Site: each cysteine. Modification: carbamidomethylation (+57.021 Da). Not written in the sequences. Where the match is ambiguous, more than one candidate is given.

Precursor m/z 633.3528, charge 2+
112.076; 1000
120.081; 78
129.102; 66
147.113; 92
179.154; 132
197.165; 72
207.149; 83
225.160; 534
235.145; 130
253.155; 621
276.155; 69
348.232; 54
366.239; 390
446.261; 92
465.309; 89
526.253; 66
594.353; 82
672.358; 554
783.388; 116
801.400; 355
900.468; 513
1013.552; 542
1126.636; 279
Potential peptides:
* [Acetyl]-PLLVEPEGLEK (0.99)
Modifications: acetylation on the N-terminus
Formula: C58H96N12O19
Calculated monoisotopic mass: 1264.6915 Da
Matched intensity: 94%
Bond coverage: 8 of 10
Taxon: Homo sapiens
Observed mass: 1264.691 Da
Peaks accounted for: a1 (112.076) | y1-H2O (129.102) | y1 (147.113) | a2 (225.160) | b2-H2O (235.145) | b2 (253.155) | y2 (276.155) | b3-H2O (348.232) | b3 (366.239) | y4 (446.261) | b4 (465.309) | internal PEGLE (526.253) | b5 (594.353) | y6 (672.358) | y7-H2O (783.388) | y7 (801.400) | y8 (900.468) | y9 (1013.552) | y10 (1126.636)

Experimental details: The sample was sourced from Homo sapiens. Digestion was done with trypsin. Method used for fragmentation: HCD.